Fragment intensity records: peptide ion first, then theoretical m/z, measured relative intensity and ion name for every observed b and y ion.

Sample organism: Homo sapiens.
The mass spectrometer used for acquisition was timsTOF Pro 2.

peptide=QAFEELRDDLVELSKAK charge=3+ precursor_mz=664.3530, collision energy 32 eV
346.245 : 45 <y3>
347.171 : 59 <b3>
387.740 : 94 <y7++>
433.277 : 54 <y4>
444.282 : 84 <y8++>
476.214 : 50 <b4>
546.361 : 47 <y5>
609.293 : 61 <b10++>
637.359 : 73 <y11++>
658.828 : 75 <b11++>
675.404 : 52 <y6>
693.901 : 74 <y12++>
758.422 : 64 <y13++>
774.472 : 100 <y7>
822.944 : 67 <y14++>
887.556 : 50 <y8>
896.478 : 25 <y15++>
922.973 : 51 <b16++>
931.997 : 21 <y16++>

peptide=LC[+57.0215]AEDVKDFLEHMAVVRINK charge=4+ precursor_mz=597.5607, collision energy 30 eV
274.122 : 43 <b2>
465.781 : 81 <y8++>
474.202 : 49 <b4>
534.311 : 71 <y9++>
589.229 : 45 <b5>
598.832 : 62 <y10++>
629.409 : 51 <y5>
660.811 : 64 <b11++>
688.297 : 33 <b6>
728.478 : 29 <y6>
728.908 : 61 <y12++>
729.340 : 100 <b12++>
786.422 : 69 <y13++>
799.515 : 17 <y7>
850.469 : 45 <y14++>
930.555 : 29 <y8>
957.517 : 51 <y16++>
1022.038 : 59 <y17++>
1067.614 : 45 <y9>
1078.487 : 58 <b9>

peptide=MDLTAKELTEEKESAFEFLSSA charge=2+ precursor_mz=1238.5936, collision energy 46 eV
789.381 : 73 <b7>
800.383 : 96 <y7>
1344.632 : 100 <y12>
1518.736 : 40 <b13>
1574.722 : 11 <y14>

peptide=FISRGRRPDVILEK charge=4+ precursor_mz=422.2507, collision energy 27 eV
389.239 : 63 <y3>
437.262 : 100 <b7++>
485.788 : 88 <b8++>
543.302 : 91 <b9++>
592.836 : 77 <b10++>
601.392 : 69 <y5>
705.920 : 73 <b12++>
717.415 : 22 <b6>

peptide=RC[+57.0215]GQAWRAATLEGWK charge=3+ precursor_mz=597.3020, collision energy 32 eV
317.139 : 51 <b2>
333.192 : 39 <y2>
390.214 : 56 <y3>
458.222 : 53 <b7++>
516.285 : 26 <y9++>
519.256 : 25 <y4>
573.256 : 42 <b5>
579.783 : 68 <b10++>
632.340 : 12 <y5>
636.325 : 61 <b11++>
700.846 : 35 <b12++>
729.357 : 100 <b13++>
759.336 : 30 <b6>
804.425 : 36 <y7>
817.399 : 61 <y14++>
822.397 : 37 <b14++>
1031.563 : 32 <y9>

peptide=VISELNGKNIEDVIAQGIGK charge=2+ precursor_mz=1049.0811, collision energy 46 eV
502.298 : 78 <y5>
573.336 : 80 <y6>
656.361 : 46 <b6>
686.420 : 100 <y7>
785.488 : 75 <y8>
900.515 : 80 <y9>
1029.557 : 59 <y10>
1197.647 : 73 <b11>
1312.674 : 54 <b12>
1441.801 : 27 <y14>
1555.844 : 9 <y15>

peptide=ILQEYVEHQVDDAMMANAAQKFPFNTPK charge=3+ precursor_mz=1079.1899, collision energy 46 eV
589.322 : 8 <y10++>
703.377 : 20 <y6>
746.408 : 55 <b6>
770.868 : 100 <b13++>
850.446 : 57 <y7>
883.939 : 81 <y16++>
941.453 : 95 <y17++>
978.541 : 28 <y8>
1106.599 : 46 <y9>
1177.636 : 34 <y10>
1181.059 : 87 <y21++>
1295.115 : 40 <y23++>
1354.664 : 8 <b11>
1441.168 : 50 <y25++>